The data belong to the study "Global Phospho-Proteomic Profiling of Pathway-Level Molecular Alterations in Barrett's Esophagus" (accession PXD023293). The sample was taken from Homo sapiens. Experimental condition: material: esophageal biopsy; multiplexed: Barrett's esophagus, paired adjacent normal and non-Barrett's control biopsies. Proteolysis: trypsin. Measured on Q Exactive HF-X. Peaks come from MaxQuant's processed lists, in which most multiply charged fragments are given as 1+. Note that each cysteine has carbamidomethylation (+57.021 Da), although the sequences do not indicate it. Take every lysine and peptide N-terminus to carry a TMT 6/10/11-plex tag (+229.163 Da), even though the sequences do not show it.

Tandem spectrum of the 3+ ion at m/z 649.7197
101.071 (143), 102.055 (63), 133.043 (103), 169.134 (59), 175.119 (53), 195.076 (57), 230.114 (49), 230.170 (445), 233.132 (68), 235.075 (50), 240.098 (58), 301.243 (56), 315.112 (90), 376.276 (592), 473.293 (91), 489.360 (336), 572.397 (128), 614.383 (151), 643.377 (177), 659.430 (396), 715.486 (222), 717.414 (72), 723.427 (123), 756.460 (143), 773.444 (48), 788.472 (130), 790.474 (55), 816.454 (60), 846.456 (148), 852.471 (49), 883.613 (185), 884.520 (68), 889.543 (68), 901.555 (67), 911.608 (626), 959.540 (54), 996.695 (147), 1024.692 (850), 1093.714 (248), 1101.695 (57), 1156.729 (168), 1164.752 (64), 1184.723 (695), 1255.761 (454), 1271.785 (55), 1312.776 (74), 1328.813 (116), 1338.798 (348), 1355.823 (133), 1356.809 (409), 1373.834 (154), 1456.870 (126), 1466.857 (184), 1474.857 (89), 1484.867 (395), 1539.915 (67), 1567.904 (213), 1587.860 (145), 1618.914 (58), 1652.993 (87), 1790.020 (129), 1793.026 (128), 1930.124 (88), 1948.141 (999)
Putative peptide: VGSPFELVVSGNKR (fairly confident)
Formula: C82[13C]8H149N21[15N]2O24
Precursor mass error: +0.9 ppm
Intensity explained: 11%
Protein: CD109 antigen (CD109, Q6YHK3)
Measured neutral mass: 1946.137 Da
Interpreted peaks: 230.170 cleaved tag, 846.456 b6, 473.293 b3, 1474.857 y11, 717.414 b5, 889.543 y6, 102.055 imm(E), 1618.914 y13, 1101.695 y8, 301.243 a1, 790.474 y5, 959.540 b7, 175.119 y1, 773.444 y5-NH3